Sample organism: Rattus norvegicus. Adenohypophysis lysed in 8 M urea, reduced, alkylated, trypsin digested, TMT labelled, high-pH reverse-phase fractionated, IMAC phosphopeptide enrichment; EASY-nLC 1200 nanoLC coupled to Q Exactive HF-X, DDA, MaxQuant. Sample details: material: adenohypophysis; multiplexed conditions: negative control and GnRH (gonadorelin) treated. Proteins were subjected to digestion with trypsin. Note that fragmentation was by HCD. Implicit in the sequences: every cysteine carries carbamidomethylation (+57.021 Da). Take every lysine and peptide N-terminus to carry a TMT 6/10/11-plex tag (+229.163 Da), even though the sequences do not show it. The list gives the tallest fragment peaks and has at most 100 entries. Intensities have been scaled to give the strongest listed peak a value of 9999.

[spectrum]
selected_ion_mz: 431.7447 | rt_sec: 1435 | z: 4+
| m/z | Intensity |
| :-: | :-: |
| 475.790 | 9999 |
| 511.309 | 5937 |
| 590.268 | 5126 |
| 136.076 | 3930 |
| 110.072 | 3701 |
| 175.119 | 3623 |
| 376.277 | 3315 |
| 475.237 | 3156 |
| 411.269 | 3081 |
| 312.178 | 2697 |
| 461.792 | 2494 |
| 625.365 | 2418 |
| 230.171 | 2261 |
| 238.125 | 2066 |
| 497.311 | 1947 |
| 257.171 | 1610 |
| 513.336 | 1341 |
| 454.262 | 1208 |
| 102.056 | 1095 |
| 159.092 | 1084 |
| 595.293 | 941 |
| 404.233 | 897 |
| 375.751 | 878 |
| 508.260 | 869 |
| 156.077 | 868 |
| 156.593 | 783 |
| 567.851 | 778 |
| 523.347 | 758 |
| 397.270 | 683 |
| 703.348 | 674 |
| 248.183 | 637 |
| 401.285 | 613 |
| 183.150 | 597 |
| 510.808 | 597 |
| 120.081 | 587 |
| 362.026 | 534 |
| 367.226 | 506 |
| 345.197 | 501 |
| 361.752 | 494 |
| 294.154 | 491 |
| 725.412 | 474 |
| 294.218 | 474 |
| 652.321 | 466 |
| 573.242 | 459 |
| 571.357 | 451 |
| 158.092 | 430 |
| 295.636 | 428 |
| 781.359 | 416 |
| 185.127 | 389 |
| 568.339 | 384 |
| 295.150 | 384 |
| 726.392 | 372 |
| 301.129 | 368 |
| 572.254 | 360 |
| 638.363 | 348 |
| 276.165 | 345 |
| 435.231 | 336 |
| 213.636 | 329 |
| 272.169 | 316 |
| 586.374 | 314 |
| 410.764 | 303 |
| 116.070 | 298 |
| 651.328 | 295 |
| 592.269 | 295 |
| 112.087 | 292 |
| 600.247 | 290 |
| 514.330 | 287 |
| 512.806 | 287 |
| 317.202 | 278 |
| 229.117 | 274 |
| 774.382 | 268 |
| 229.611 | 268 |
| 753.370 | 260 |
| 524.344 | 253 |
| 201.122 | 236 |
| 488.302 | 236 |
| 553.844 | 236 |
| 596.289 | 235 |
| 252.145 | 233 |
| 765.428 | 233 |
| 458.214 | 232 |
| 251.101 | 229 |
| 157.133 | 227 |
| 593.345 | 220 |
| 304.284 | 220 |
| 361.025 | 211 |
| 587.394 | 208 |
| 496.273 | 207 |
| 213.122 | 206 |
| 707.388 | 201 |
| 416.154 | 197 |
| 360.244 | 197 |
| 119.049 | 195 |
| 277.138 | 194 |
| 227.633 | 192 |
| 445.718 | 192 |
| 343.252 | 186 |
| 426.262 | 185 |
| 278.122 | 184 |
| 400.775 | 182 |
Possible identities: {"KYAEALDYHR": "99%"}
Formula: C73[13C]8H124N18[15N]2O21 | Error: +2.2 ppm | Explained intensity: 62% | Bond coverage: 9 of 9 | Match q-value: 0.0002 | Source protein: CDC16 cell division cycle 16 homolog (S. cerevisiae) (Cdc16, Q4V884)
Fragment annotation: 102.056 immonium E, 110.072 immonium H, 112.087 immonium R-NH3, 136.076 immonium Y, 156.593 y2^2+, 157.133 int(AL-CO), 158.092 y1-NH3, 175.119 y1, 185.127 int(AL), 201.122 int(LD-CO), 229.117 int(LD), 229.611 y3-NH3^2+, 230.171 cleaved tag, 238.125 y3^2+, 294.218 b1^2+, 295.150 y2-NH3, 295.636 y4^2+, 301.129 int(YH), 312.178 y2, 375.751 b2^2+, 411.269 b3^2+, 416.154 int(DYH), 458.214 y3-NH3, 475.237 y3, 475.790 b4^2+, 511.309 b5^2+, 567.851 b6^2+, 572.254 y4-H2O, 573.242 y4-NH3, 590.268 y4, 625.365 b7^2+, 703.348 y5